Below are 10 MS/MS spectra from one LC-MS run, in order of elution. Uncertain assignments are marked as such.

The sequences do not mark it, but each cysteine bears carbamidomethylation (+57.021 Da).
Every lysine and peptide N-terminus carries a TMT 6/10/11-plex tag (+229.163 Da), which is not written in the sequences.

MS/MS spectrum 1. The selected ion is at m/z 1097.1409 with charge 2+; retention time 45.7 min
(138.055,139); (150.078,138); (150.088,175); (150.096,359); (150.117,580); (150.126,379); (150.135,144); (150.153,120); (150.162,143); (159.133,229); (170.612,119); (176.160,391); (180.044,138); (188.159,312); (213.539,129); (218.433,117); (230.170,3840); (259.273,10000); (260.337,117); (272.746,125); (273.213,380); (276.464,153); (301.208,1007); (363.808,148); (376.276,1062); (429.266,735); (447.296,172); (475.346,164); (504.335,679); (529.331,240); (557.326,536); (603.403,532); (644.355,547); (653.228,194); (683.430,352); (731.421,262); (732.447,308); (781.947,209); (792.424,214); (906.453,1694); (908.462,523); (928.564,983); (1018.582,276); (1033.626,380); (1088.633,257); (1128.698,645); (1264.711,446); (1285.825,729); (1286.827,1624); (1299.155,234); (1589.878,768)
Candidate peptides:
  AQQSFDKPVEVQK as its M+2 isotope (confidence 99%)
Molecular formula: C90[13C]12H166N21[15N]3O28 | Intensity explained: 45% | Backbone bonds with an ion: 10 of 12 | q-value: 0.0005 | Source protein: Dihydrolipoyllysine-residue succinyltransferase component of 2-oxoglutarate dehydrogenase complex (odhB, P16263) | Location: 179-191
Explained peaks: 376.276 is y(1) | 504.335 is y(2) | 603.403 is y(3) | 732.447 is y(4) | 928.564 is y(6) | 1285.825 is y(7) | 301.208 is b(1) | 429.266 is b(2) | 557.326 is b(3) | 644.355 is b(4) | 906.453 is b(6) | 273.213 is a(1) | 529.331 is a(3) | 683.430 is int(KPVE) | 230.170 is intact tag | 1286.827 is y(7) 13C

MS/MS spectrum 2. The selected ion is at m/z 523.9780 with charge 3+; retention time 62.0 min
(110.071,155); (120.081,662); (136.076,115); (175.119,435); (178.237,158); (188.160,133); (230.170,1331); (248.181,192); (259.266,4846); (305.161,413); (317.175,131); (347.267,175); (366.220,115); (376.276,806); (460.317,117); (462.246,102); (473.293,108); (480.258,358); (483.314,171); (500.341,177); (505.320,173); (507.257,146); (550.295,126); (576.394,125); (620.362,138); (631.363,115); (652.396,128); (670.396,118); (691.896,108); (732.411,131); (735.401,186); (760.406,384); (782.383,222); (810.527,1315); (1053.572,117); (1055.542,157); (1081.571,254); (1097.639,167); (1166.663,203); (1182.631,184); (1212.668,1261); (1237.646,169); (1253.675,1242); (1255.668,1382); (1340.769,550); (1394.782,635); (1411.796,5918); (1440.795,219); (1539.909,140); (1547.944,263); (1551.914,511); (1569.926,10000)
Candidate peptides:
  GSVSAEVISLK and a sodium ion in place of a proton (+21.982 Da), position not fixed by the fragments (confidence 40%)
Explained peaks: 376.276 is y(1) | 576.394 is y(3) | 1097.639 is y(8) | 473.293 is b(3) | 631.363 is b(5) | 782.383 is b(6) | 1081.571 is b(9) | 1053.572 is a(9) | 1569.926 is parent | 230.170 is intact tag

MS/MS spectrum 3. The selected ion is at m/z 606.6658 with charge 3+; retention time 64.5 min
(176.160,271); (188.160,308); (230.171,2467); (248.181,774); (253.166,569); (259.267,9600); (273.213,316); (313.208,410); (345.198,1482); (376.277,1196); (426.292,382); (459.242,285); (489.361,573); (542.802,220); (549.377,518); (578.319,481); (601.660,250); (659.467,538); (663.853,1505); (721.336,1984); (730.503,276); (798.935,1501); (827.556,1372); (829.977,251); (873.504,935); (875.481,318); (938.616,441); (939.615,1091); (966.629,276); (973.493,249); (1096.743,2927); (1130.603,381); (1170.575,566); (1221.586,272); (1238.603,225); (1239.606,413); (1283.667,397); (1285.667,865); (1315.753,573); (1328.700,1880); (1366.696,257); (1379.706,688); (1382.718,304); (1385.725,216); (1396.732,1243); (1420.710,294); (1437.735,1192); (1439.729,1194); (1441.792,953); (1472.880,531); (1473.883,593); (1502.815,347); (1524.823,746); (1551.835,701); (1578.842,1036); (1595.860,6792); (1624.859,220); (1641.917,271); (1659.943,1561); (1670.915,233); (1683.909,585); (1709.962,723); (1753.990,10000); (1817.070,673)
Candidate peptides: unidentified

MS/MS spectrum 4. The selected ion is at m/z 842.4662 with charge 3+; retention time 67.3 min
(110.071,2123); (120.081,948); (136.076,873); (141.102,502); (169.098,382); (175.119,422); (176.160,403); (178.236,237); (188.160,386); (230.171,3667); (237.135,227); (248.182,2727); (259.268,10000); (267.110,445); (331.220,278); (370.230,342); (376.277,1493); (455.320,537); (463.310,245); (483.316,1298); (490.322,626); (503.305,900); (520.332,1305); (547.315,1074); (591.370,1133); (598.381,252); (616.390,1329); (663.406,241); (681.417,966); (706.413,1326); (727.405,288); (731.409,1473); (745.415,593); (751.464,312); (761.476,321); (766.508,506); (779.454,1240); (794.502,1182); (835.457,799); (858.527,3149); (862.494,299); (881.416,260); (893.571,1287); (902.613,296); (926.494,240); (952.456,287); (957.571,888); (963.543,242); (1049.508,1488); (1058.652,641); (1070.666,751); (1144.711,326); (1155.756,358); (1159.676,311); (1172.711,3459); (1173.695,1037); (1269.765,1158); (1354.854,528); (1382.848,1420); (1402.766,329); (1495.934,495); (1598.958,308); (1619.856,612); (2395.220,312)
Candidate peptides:
  M[Oxidation]GIPTIVHEQN[Deamidated]SLPGITNK as its M+1 isotope (confidence 70%)
  M[Oxidation]GIPTIVHEQ[Deamidated]NSLPGITNK as its M+1 isotope (confidence 15%)
Source protein: UDP-N-acetylglucosamine--N-acetylmuramyl-(pentapeptide) pyrophosphoryl-undecaprenol N-acetylglucosamine transferase (murG, P37585) | Location: 114-132
Explained peaks (best match): 376.277 is y(1) | 490.322 is y(2) | 591.370 is y(3) | 761.476 is y(5) | 858.527 is y(6) | 1058.652 is y(8) | 547.315 is b(3) | 745.415 is b(5) | 957.571 is b(7) | 370.230 is b(2)-CH4SO | 483.316 is b(3)-CH4SO | 681.417 is b(5)-CH4SO | 727.405 is b(5)-H2O | 794.502 is b(6)-CH4SO | 893.571 is b(7)-CH4SO | 1159.676 is b(9)-CH4SO | 1402.766 is b(11)-CH4SO | 110.071 is immonium H | 230.171 is intact tag

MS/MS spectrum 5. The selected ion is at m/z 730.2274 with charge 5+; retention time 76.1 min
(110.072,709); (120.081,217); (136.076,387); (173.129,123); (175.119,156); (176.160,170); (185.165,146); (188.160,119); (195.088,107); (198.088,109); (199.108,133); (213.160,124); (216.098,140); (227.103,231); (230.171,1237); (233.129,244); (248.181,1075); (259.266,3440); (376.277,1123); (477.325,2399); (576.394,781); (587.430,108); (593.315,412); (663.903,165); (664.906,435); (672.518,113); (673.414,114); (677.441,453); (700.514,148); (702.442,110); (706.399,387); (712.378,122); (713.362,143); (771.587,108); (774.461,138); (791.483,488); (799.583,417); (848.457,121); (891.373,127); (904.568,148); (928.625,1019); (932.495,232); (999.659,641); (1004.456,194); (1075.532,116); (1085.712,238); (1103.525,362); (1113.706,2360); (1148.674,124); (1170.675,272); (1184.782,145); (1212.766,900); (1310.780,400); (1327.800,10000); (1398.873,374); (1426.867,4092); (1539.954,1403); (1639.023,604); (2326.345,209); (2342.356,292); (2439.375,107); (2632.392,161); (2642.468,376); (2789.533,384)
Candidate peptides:
  KLVEANVDVIVIDTAHGHSQGVLNTVTK as its M+2 isotope (confidence 99%)
Molecular formula: C153[13C]12H277N40[15N]3O48 | Intensity explained: 75% | Backbone bonds with an ion: 18 of 27 | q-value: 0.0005 | Source protein: Inosine-5'-monophosphate dehydrogenase (guaB, P21879) | Location: 239-266
Explained peaks: 376.277 is y(1) | 477.325 is y(2) | 576.394 is y(3) | 677.441 is y(4) | 791.483 is y(5) | 904.568 is y(6) | 587.430 is b(1) | 700.514 is b(2) | 799.583 is b(3) | 928.625 is b(4) | 999.659 is b(5) | 1113.706 is b(6) | 1212.766 is b(7) | 1327.800 is b(8) | 1426.867 is b(9) | 1539.954 is b(10) | 1639.023 is b(11) | 2642.468 is b(21) | 774.461 is y(5)-NH3 | 1310.780 is b(8)-NH3 | 2439.375 is b(19)-H2O | 672.518 is a(2) | 771.587 is a(3) | 1085.712 is a(6) | 1184.782 is a(7) | 1398.873 is a(9) | 185.165 is int(LV-CO) | 195.088 is int(HG) | 198.088 is int(SQ-H2O) | 213.160 is int(LV) | 216.098 is int(SQ) | 110.072 is immonium H | 230.171 is intact tag

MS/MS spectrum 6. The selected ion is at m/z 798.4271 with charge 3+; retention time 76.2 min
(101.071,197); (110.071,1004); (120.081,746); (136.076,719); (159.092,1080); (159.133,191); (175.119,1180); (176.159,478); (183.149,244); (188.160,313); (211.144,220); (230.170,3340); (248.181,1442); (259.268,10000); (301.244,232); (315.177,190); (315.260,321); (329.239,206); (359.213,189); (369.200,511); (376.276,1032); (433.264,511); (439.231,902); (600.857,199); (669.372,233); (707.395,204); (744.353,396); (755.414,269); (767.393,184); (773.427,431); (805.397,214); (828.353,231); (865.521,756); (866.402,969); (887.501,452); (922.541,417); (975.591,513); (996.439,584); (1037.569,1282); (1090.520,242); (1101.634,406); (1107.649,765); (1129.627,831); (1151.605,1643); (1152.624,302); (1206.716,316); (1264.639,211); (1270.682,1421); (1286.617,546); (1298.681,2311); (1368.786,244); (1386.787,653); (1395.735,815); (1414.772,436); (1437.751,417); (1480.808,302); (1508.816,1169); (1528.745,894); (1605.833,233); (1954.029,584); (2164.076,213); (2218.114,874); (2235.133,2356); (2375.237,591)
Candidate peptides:
  KYDIEVWIPSQDTYR and a sodium ion in place of a proton (+21.982 Da), position not fixed by the fragments (confidence 40%)
Explained peaks: 175.119 is y(1) | 439.231 is y(3) | 866.402 is y(7) | 1264.639 is y(10) | 1528.745 is y(12) | 865.521 is b(3) | 433.264 is b(3)++ | 1129.627 is b(5) | 1414.772 is b(7) | 1101.634 is a(5) | 1386.787 is a(7) | 101.071 is immonium Q | 136.076 is immonium Y | 159.092 is immonium W | 230.170 is intact tag

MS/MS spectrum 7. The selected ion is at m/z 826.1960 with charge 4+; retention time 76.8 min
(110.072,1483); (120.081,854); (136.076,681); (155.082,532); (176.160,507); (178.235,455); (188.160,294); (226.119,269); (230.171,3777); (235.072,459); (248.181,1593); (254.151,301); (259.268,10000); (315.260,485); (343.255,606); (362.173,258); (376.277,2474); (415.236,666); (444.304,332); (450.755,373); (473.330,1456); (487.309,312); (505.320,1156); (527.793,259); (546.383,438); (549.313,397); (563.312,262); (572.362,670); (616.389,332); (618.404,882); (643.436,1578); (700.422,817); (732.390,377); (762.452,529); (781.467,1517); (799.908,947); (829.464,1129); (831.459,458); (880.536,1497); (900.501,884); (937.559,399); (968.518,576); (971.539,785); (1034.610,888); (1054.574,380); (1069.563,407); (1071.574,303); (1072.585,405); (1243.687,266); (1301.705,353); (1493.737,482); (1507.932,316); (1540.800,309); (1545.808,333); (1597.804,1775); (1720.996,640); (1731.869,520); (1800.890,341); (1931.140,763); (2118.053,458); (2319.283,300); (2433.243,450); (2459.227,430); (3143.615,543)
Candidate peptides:
  SPFGGGVHTPELHADSLEGLVAQ[Deamidated]QPGIK as its M+1 isotope (confidence 55%)
  SPFGGGVHTPELHADSLEGLVAQQ[Deamidated]PGIK as its M+1 isotope (confidence 35%)
Source protein: Pyruvate dehydrogenase E1 component subunit beta (pdhB, P21882) | Location: 117-144
Explained peaks (best match): 376.277 is y(1) | 546.383 is y(3) | 643.436 is y(4) | 732.390 is b(6) | 831.459 is b(7) | 968.518 is b(8) | 1069.563 is b(9) | 1545.808 is b(13) | 1731.869 is b(15) | 2118.053 is b(19) | 1800.890 is b(16)-H2O | 110.072 is immonium H | 120.081 is immonium F | 230.171 is intact tag

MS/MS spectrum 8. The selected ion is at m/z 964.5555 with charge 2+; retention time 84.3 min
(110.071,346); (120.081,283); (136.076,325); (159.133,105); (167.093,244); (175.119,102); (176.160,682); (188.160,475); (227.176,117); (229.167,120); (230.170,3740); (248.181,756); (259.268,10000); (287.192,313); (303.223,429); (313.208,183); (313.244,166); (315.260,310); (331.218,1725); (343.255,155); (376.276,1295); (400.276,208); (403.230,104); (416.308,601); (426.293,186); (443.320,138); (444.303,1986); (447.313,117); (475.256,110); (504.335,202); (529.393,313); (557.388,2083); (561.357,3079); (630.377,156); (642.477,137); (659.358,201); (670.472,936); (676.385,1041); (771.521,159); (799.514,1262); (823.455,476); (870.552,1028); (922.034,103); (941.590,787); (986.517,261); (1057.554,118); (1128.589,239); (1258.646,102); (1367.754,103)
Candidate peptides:
  TILLEAAYFN[Deamidated]GQK as its M+1 isotope (confidence 90%)
Molecular formula: C84[13C]8H145N17[15N]2O25 | Intensity explained: 60% | Backbone bonds with an ion: 12 of 12 | Source protein: Phenylalanine--tRNA ligase beta subunit (pheT, P17922) | Location: 339-351
Explained peaks: 376.276 is y(1) | 504.335 is y(2) | 561.357 is y(3) | 676.385 is y(4) | 823.455 is y(5) | 986.517 is y(6) | 1057.554 is y(7) | 1128.589 is y(8) | 331.218 is b(1) | 444.303 is b(2) | 557.388 is b(3) | 670.472 is b(4) | 799.514 is b(5) | 870.552 is b(6) | 941.590 is b(7) | 659.358 is y(4)-NH3 | 426.293 is b(2)-H2O | 303.223 is a(1) | 416.308 is a(2) | 529.393 is a(3) | 642.477 is a(4) | 771.521 is a(5) | 227.176 is int(IL) | 120.081 is immonium F | 136.076 is immonium Y | 230.170 is intact tag

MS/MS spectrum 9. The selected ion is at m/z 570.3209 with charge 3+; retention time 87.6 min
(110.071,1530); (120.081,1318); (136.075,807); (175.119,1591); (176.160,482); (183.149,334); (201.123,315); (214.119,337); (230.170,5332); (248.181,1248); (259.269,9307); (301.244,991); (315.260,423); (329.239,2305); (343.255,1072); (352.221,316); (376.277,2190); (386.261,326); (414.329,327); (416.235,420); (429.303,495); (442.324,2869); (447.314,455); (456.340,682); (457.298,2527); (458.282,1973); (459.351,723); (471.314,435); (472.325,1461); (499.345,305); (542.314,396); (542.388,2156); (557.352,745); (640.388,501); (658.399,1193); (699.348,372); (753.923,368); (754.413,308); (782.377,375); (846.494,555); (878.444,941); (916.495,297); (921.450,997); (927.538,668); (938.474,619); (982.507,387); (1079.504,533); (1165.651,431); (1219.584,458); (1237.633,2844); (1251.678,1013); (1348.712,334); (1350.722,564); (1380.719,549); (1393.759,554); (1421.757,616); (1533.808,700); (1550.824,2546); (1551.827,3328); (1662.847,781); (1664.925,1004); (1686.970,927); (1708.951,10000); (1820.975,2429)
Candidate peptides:
  VEVTIPMTDLALR + a sodium ion in place of a proton (+21.982 Da) (site open) (confidence 90%)
Source protein: Ribosome hibernation promotion factor (yvyD, P28368) | Location: 53-65
Explained peaks: 175.119 is y(1) | 472.325 is y(4) | 938.474 is y(8) | 1251.678 is y(11) | 1380.719 is y(12) | 329.239 is b(1) | 458.282 is b(2) | 557.352 is b(3) | 658.399 is b(4) | 1237.633 is b(9) | 1350.722 is b(10) | 1421.757 is b(11) | 921.450 is y(8)-NH3 | 640.388 is b(4)-H2O | 301.244 is a(1) | 1393.759 is a(11) | 1708.951 is parent | 230.170 is intact tag

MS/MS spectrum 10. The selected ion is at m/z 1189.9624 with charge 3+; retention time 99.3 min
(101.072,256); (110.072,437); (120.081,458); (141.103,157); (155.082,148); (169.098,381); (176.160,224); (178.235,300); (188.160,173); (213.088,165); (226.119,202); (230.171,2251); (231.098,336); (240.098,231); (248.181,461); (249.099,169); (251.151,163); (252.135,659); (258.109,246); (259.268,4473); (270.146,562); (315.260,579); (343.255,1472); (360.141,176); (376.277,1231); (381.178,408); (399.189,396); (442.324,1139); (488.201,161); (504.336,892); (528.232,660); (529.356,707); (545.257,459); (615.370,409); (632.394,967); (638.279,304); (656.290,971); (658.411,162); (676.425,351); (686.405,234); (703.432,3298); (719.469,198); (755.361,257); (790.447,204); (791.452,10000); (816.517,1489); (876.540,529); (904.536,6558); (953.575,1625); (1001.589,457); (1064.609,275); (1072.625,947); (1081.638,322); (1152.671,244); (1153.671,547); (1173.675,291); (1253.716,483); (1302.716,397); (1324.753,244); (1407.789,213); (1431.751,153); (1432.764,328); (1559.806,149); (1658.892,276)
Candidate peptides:
  LVSFDIPATEEQVFTTSM[Oxidation]ATAQHIAQQK as its M+2 isotope (confidence 99%)
Molecular formula: C152[13C]8H255N37[15N]2O50S | Intensity explained: 85% | Backbone bonds with an ion: 23 of 27 | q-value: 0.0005 | Source protein: 5'-nucleotidase YutF (yutF, O32125) | Location: 57-84
Explained peaks: 376.277 is y(1) | 504.336 is y(2) | 632.394 is y(3) | 703.432 is y(4) | 816.517 is y(5) | 953.575 is y(6) | 1081.638 is y(7) | 1152.671 is y(8) | 1253.716 is y(9) | 1324.753 is y(10) | 343.255 is b(1) | 442.324 is b(2) | 529.356 is b(3) | 676.425 is b(4) | 791.452 is b(5) | 904.536 is b(6) | 1001.589 is b(7) | 1072.625 is b(8) | 1173.675 is b(9) | 1302.716 is b(10) | 1431.751 is b(11) | 1559.806 is b(12) | 1658.892 is b(13) | 615.370 is y(3)-NH3 | 686.405 is y(4)-NH3 | 1064.609 is y(7)-NH3 | 1407.789 is y(11)-CH4SO | 658.411 is b(4)-H2O | 315.260 is a(1) | 876.540 is a(6) | 141.103 is int(PA-CO) | 169.098 is int(PA) | 213.088 is int(TE-H2O) | 231.098 is int(TE) | 240.098 is int(EQ-H2O) | 251.151 is int(HI) | 252.135 is int(PAT-H2O) | 258.109 is int(EQ) | 270.146 is int(PAT) | 360.141 is int(TEE) | 399.189 is int(PATE) | 488.201 is int(TEEQ) | 528.232 is int(PATEE) | 656.290 is int(PATEEQ) | 101.072 is immonium Q | 110.072 is immonium H | 120.081 is immonium F | 230.171 is intact tag | 1153.671 is y(8) 13C | 1432.764 is b(11) 13C

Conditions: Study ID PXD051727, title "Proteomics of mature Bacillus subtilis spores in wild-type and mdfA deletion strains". Taxonomy: Bacillus subtilis PY79. Sample conditions: strain: PY79; material: mature spores; extract: high pH reversed-phase peptide fraction; fraction: 5. Protease used: trypsin. The instrument was Orbitrap Fusion.